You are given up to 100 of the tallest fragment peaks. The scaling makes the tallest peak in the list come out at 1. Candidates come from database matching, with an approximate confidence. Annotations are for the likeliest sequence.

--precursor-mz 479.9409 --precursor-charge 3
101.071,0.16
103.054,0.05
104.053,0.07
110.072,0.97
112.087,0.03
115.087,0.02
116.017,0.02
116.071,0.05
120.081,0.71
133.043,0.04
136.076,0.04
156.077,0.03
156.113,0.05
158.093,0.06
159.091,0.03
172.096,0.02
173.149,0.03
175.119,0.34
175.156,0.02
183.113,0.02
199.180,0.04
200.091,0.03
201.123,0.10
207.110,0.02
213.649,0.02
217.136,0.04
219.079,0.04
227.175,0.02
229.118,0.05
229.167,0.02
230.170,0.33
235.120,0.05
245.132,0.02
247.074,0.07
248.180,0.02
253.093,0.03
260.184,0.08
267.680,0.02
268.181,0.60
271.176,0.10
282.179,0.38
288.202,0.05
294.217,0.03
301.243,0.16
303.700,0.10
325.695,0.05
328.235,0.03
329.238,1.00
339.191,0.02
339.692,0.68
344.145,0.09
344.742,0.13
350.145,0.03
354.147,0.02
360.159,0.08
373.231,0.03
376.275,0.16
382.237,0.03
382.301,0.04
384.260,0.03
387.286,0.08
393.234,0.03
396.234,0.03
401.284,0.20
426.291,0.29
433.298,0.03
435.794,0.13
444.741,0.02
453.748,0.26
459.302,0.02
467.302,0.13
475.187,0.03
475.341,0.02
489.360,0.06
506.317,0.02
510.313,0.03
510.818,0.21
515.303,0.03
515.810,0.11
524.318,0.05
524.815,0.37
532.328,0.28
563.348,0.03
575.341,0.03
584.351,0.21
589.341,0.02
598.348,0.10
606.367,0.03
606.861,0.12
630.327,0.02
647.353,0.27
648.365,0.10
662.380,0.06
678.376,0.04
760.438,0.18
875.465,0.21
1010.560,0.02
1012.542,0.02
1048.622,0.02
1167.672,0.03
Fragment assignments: 175.119 -> y1; 288.202 -> y2; 401.284 -> y3; 532.328 -> y4; 647.353 -> y5; 760.438 -> y6; 875.465 -> y7; 329.238 -> b1; 426.291 -> b2; 563.348 -> b3; 282.179 -> b3^2+; 678.376 -> b4; 339.692 -> b4^2+; 396.234 -> b5^2+; 453.748 -> b6^2+; 158.093 -> y1-NH3; 271.176 -> y2-NH3; 384.260 -> y3-NH3; 515.303 -> y4-NH3; 630.327 -> y5-NH3; 444.741 -> b6-H2O^2+; 301.243 -> a1; 199.180 -> internal LL-CO; 201.123 -> internal DL-CO; 217.136 -> internal ML-CO; 219.079 -> internal DM-CO; 227.175 -> internal LL; 229.118 -> internal DL; 235.120 -> internal PH; 245.132 -> internal ML; 247.074 -> internal DM; 253.093 -> internal HD; 344.145 -> internal DLD; 350.145 -> internal PHD; 360.159 -> internal LDM; 475.187 -> internal DLDM; 104.053 -> Imm-M; 110.072 -> Imm-H; 112.087 -> Imm-R-NH3; 230.170 -> whole tag
Candidate peptides:
#1 (tmt)-VPHDLDMLLR, very strong
Mods: a TMT 6/10/11-plex tag on the N-terminus
Calculated mass: 1436.8013 Da
Mass error: -0.3 ppm
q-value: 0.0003
Taxon: Canis lupus
Neutral mass: 1436.801 Da
Residues whose order the peaks leave open: none

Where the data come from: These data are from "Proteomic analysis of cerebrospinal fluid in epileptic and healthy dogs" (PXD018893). Derived from Canis lupus familiaris. The sample: material: cerebrospinal fluid. The peptides come from proteins digested with trypsin. Data were collected on Q Exactive Plus.